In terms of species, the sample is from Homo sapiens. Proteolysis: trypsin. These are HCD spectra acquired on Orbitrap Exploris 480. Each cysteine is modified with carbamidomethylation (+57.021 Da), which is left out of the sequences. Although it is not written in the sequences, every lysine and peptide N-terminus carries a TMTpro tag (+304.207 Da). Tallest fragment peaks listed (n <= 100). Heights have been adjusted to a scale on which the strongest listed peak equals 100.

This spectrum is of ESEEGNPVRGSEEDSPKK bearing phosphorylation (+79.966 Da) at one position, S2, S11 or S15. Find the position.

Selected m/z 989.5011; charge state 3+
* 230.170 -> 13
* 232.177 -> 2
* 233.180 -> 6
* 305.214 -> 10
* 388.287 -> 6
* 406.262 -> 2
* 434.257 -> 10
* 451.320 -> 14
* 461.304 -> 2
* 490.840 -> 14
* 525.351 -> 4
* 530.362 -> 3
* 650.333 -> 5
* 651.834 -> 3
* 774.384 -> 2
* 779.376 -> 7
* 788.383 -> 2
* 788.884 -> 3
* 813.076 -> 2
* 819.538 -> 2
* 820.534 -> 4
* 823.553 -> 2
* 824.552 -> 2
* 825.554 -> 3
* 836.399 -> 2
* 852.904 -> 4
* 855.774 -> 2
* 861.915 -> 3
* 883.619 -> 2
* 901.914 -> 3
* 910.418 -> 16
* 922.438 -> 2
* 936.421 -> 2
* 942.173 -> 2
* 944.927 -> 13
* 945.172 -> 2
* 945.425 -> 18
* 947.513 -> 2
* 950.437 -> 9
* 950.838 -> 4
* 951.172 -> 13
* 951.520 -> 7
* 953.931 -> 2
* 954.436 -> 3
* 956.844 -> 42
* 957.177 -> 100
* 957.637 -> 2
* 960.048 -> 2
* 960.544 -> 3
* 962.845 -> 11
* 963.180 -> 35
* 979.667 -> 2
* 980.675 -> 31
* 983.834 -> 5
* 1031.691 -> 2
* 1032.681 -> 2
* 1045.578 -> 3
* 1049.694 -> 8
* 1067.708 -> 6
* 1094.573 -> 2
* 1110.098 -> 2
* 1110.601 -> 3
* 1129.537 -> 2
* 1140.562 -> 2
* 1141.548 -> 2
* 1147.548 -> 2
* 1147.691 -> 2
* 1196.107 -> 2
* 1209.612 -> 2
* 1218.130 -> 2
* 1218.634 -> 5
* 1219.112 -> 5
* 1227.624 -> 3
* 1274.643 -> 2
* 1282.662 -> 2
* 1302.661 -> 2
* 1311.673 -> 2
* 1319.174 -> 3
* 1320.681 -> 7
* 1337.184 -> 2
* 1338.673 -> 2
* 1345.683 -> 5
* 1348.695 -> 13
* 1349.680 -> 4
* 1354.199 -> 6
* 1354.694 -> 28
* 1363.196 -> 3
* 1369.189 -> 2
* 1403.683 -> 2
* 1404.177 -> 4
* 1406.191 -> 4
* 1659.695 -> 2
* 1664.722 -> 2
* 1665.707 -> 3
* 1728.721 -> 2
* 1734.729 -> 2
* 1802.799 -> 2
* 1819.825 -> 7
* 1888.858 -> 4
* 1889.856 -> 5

The ion evidence from b_13++ at 852.904, b_14++ at 910.418 and b_14 at 1819.825 matches a modified S15 and not a modification on S11. A modification at S15 accounts for b_14++ at 910.418, b_6 at 950.437 and b_14 at 1819.825, whereas one at S2 does not. Position of the modification: S15. Written out: ESEEGNPVRGSEEDS(+79.97)PKK.

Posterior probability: 99%
Annotation: 451.32 y_1, 883.62 y_2, 980.68 y_3, 490.84 y_3++, 1094.57 y_14++, 434.26 b_1, 650.33 b_3, 779.38 b_4, 836.40 b_5, 950.44 b_6, 1302.66 b_9, 651.83 b_9++, 788.38 b_12++, 852.90 b_13++, 1819.83 b_14, 910.42 b_14++, 1049.69 y_4-H3PO4, 525.35 y_4-H3PO4++, 960.05 y_12-H3PO4++, 1045.58 y_14-H3PO4++, 1110.10 y_15-H3PO4++, 1218.13 y_17-H3PO4++, 1129.54 b_8-NH3, 1802.80 b_14-NH3, 1888.86 b_15-H3PO4, 944.93 b_15-H3PO4++, 1209.61 b_17-H3PO4++, 406.26 a_1, 922.44 a_6, 956.84 p-H3PO4+++, 983.83 p-NH3+++, 305.21 intact tag, 788.88 b_12++ iso1, 945.43 b_15-H3PO4++ iso1, 957.18 p-H3PO4+++ iso1, 960.54 y_12-H3PO4++ iso1, 1110.60 y_15-H3PO4++ iso1, 1218.63 y_17-H3PO4++ iso1, 1889.86 b_15-H3PO4 iso1